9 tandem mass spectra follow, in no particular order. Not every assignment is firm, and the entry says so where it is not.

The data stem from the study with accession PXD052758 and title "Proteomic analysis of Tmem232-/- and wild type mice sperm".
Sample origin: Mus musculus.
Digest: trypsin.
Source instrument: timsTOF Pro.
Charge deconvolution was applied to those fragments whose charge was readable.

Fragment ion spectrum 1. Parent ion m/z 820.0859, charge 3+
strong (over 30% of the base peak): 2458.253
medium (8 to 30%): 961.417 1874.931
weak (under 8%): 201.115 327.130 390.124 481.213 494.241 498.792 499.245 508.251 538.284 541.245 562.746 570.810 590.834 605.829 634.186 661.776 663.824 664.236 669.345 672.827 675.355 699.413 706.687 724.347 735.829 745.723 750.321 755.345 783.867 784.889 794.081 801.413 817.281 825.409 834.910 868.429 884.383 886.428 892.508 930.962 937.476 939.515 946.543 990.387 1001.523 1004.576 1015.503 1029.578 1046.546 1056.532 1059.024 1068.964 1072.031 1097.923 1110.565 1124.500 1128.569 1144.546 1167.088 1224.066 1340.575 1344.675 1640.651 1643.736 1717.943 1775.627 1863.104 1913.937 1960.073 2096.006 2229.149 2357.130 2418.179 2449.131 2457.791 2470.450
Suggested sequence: DILDKPQSVC(+57.02)C(+57.02)LHTMLSLLSK
Certainty: 90%
Cleavages seen: 6 of 20; Protein: Rab3 GTPase-activating protein non-catalytic subunit (Rab3gap2, Q8BMG7); Order not fixed by the main ion series: D1-L3, P6-L12, T14-L18, L19-K21
Fragment matches:
783.867  b13++
825.409  b14-H2O++
892.508  y8
937.476  y16++
1001.523  y17++
1029.578  y9
1056.532  b18++
1059.024  y18++
2458.253  parent

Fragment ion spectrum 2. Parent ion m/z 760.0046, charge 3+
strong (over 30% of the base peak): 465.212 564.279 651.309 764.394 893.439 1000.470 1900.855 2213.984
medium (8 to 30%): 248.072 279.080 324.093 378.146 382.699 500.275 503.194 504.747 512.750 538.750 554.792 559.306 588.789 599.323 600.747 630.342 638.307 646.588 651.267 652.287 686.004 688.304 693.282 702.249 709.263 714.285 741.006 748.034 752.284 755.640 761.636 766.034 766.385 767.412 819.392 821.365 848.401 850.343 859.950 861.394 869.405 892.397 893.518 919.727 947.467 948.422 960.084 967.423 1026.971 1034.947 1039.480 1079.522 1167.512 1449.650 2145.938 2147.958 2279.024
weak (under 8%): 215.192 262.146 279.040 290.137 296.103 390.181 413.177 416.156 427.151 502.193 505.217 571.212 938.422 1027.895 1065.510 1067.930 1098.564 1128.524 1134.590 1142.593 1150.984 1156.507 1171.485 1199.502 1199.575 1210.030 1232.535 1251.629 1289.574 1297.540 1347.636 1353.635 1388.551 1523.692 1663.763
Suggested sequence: MM(+15.99)VYC(+57.02)KPSGEWEISVSC(+57.02)AK
Certainty: 50%
Lower-ranked matches: M(+15.99)MVYC(+57.02)KPSGEWEISVSC(+57.02)AK (confidence 50%)
The doubt is over which residue is modified.
Fragment matches, taking the likeliest candidate:
279.080  b2
378.146  b3
382.699  y7++
465.212  y4
502.193  internal-GEWE
564.279  y5
651.309  y6
693.282  b11++
764.394  y7
869.405  y15++
893.439  y8
1000.470  y17++
1079.522  y9
1171.485  a10
1199.502  b10
1449.650  y13
1900.855  b16

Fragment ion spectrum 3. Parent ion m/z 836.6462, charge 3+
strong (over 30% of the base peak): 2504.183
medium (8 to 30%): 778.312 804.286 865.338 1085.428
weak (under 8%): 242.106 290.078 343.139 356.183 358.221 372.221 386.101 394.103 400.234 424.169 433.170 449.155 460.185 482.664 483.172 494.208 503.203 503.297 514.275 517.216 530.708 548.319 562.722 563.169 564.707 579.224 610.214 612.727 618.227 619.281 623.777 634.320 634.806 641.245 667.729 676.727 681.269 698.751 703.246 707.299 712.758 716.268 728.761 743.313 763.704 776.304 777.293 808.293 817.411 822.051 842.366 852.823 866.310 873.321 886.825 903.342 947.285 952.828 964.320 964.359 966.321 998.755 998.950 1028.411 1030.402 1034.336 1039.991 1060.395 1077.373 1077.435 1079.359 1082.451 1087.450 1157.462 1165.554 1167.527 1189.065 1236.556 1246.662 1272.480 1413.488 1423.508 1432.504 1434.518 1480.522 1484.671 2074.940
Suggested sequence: GRC(+57.02)EDGEC(+57.02)IC(+57.02)DAGYSGDDC(+57.02)GVR
Certainty: 90%
Cleavages seen: 10 of 21; Order not fixed by the main ion series: G1-E4, G6-E7, C10-D11, G16-R22
Fragment matches:
424.169  y8-H2O++
433.170  y8++
460.185  internal-GEC(+57.02)I
482.664  b8++
503.203  b4
610.214  b10-H2O++
618.227  b5
667.729  b11-H2O++
676.727  b11++
703.246  b12-H2O++
716.268  y13++
778.312  y7
804.286  b7
852.823  y15++
865.338  y8
947.285  b8-NH3
964.320  b8
1028.411  y9
1060.395  b9-NH3
1085.428  y10
1413.488  y13-H2O
1423.508  b12
1480.522  b13

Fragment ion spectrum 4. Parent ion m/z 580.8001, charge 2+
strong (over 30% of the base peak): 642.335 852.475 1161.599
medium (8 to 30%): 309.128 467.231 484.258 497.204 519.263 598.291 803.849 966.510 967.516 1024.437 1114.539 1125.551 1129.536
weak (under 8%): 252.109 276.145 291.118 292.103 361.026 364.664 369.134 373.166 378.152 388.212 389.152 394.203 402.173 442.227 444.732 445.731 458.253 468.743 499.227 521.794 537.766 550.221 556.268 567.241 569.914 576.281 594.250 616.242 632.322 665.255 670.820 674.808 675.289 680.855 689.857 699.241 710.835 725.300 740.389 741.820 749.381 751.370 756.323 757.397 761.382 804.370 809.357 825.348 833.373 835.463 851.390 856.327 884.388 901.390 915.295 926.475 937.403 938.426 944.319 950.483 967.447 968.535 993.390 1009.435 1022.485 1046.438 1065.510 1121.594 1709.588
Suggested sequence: GHNPLPSPWR
Certainty: 90%
Cleavages seen: 4 of 9; Protein: Glutamine--tRNA ligase (Qars1, Q8BML9); Order not fixed by the main ion series: G1-H2, P4-L5, P6-S7, P8-R10
Fragment matches:
291.118  b3-H2O
292.103  b3-NH3
309.128  b3
389.152  b4-NH3
458.253  y3
519.263  b5
642.335  y5
852.475  y7
966.510  y8

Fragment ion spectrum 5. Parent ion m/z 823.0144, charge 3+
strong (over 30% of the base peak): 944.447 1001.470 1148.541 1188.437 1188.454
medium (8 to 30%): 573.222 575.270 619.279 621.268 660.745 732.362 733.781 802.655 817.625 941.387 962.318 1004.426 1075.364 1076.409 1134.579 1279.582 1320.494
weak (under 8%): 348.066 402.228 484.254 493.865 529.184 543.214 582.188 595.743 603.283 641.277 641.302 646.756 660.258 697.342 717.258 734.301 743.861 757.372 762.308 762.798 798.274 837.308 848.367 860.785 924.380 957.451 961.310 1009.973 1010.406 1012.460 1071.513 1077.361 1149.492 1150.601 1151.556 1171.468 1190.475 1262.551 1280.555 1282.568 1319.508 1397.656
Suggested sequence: QFHHMC(+57.02)YWELMWC(+57.02)FTYK
Certainty: 60%
Fragment matches:
595.743  b8++
660.258  b9++
1148.541  y8
1190.475  b8
1319.508  b9

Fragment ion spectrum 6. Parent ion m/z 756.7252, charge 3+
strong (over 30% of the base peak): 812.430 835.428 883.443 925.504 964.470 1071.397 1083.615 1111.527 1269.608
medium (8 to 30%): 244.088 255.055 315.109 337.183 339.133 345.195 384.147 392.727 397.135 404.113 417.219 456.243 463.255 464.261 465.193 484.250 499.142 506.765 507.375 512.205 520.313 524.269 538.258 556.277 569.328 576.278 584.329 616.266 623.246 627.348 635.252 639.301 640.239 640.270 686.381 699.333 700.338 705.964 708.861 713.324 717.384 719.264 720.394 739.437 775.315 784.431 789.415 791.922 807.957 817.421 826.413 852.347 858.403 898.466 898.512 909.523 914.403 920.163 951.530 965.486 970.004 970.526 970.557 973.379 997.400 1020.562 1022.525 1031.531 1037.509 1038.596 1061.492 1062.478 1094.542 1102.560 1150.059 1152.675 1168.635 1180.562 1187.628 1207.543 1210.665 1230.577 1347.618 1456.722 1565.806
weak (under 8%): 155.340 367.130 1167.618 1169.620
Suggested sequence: AVREENLLLEAFGPC(+57.02)LPDPK
Certainty: 90%
Cleavages seen: 9 of 19; Protein: Calaxin (Clxn, Q9D3N2); Order not fixed by the main ion series: A1-N6, A11-F12, P14-C15, P17-K20
Fragment matches:
315.109  internal-GPC(+57.02)
456.243  y4
463.255  b8++
569.328  y5
584.329  b10++
699.333  b6
784.431  a7
812.430  b7
826.413  y7
883.443  y8
898.466  b16-NH3++
925.504  b8
1038.596  b9
1167.618  b10
1230.577  y11
1456.722  y13

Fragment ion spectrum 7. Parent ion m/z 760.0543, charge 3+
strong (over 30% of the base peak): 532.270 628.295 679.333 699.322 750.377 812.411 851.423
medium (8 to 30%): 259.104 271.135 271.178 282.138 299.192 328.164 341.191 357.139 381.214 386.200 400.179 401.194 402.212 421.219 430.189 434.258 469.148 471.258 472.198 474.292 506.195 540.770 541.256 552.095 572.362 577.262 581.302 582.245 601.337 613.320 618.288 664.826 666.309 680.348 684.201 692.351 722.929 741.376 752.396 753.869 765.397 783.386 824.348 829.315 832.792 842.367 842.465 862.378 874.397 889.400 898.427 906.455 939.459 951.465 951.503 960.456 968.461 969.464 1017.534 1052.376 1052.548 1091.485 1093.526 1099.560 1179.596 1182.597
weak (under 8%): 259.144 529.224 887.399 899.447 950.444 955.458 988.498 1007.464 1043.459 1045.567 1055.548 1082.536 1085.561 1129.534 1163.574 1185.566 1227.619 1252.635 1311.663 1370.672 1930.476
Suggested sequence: AGAVAEEALSSIQTVTAFGAQEK
Certainty: 90%
Cleavages seen: 10 of 22; Protein: ATP-binding cassette sub-family B member 5 (Abcb5, B5X0E4); Order not fixed by the main ion series: A1-E7, S11-I12, T14-V15, G19-K23
Fragment matches:
386.200  y3-H2O
532.270  y5
581.302  y11-H2O++
628.295  b7
679.333  y6
699.322  b8
750.377  y7
812.411  b9
851.423  y8
899.447  b10
968.461  b11-H2O
1099.560  b12
1179.596  y11
1227.619  b13

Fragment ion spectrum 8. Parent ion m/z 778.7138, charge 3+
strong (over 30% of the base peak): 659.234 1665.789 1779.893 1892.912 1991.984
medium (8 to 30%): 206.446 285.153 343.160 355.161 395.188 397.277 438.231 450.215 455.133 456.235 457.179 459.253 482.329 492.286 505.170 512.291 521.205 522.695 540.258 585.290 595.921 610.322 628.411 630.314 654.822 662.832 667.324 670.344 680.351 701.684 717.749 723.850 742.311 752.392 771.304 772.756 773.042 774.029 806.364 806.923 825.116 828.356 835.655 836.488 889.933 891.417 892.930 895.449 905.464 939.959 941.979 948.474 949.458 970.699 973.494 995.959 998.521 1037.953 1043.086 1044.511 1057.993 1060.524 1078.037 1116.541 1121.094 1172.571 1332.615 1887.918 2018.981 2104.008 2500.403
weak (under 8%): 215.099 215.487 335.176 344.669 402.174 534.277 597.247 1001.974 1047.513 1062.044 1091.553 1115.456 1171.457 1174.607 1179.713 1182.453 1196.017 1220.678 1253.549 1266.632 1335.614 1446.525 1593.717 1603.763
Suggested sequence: DVQVNLGYLC(+57.02)QAC(+57.02)TSLLHSR
Certainty: 99%
Cleavages seen: 10 of 19; Protein: Nucleoporin NUP188 (Nup188, Q6ZQH8); Order not fixed by the main ion series: D1-V2, G7-L9, C13-L16, L17-R20
Fragment matches:
215.099  b2
285.153  internal-NLG
343.160  b3
512.291  y4
773.042  parent-NH3+++
889.933  y15++
973.494  y8
1044.511  y9
1060.524  y18++
1172.571  y10
1332.615  y11
1665.789  y14
1892.912  y16
1991.984  y17

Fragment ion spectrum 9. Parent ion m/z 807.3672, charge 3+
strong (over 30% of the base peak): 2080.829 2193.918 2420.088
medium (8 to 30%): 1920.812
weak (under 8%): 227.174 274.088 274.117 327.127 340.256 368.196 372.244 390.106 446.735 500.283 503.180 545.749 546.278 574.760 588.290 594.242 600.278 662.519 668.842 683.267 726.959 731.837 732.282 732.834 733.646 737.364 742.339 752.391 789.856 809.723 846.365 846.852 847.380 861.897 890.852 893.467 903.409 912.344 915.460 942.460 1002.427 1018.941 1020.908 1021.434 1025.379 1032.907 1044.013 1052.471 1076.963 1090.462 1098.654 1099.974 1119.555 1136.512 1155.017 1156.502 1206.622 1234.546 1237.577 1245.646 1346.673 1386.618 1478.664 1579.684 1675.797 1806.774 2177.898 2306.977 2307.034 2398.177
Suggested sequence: ILIC(+57.02)DNNDQTSRC(+57.02)NQGC(+57.02)VPR
Certainty: 90%
Cleavages seen: 8 of 19; Protein: CUB and zona pellucida-like domain-containing protein 1 (Cuzd1, P70412); Order not fixed by the main ion series: N7-D8, Q9-Q15, G16-R20
Fragment matches:
227.174  b2
340.256  b3
390.106  internal-C(+57.02)DN
500.283  b4
588.290  y5
731.837  y12++
846.365  y14++
903.409  y15++
1920.812  y16
2080.829  y17
2193.918  y18
2306.977  y19
2420.088  parent